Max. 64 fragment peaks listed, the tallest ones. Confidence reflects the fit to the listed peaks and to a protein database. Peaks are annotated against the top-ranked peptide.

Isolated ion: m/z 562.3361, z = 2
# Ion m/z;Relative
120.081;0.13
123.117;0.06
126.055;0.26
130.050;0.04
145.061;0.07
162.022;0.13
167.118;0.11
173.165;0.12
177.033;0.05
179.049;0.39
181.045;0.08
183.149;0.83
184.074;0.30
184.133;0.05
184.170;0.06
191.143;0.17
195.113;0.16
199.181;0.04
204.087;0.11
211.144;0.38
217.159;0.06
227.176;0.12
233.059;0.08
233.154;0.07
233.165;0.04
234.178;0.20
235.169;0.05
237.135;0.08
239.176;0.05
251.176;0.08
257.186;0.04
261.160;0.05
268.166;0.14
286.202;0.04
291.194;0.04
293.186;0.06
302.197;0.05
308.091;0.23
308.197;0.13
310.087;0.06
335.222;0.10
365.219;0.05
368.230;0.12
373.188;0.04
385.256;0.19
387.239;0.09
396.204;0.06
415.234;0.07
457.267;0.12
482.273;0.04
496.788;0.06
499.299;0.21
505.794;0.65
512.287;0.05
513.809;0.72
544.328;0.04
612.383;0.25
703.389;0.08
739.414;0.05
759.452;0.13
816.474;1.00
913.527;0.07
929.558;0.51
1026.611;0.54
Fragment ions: 385.256 [y3 +PRL], 499.299 [y4 +N], 612.383 [y5 +L], 759.452 [y6 +F], 816.474 [y7 +G], 929.558 [y8 +L], 1026.611 [y9 +P], 513.809 [y9++], 195.113 [b2 +PP], 308.197 [b3 +L], 365.219 [b4 +G], 512.287 [b5 +F], 739.414 [b7 +LN], 496.788 [b9++ +PR], 368.230 [y3-NH3], 482.273 [y4-NH3], 167.118 [a2], 183.149 [PL-CO internal], 211.144 [PL internal], 233.165 [FL-CO internal], 261.160 [FL internal], 268.166 [PLG internal], 415.234 [PLGF internal], 120.081 [immonium F]
Ranked matches:
- PPLGFLNPRL, very high
Modified residues: none
Calculated mass: 1122.6550 Da
Matched intensity: 57%
Cleavages seen: 8 of 9
Measured neutral mass: 1122.658 Da

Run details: Species: Mus musculus. Peptidome map of seven metabolically active mouse tissues (liver, muscle, ileum, brain, pancreas, epididymal and subcutaneous fat) from four diabetes-research mouse groups: leptin receptor-deficient db/db versus db/+ on C57BL/KS, and C57BL/6J on low-fat versus high-fat diet, with 12 animals per group. The data were used to train a machine learning model that ranks candidate bioactive peptides, some of which were then tested for function. Conditions of this sample: material: liver; strain: C57BL/KS; genotype: Lepr db/+; health: lean control; time: age 15 weeks. The peptides were not produced by a protease digestion step. Frag. method: HCD.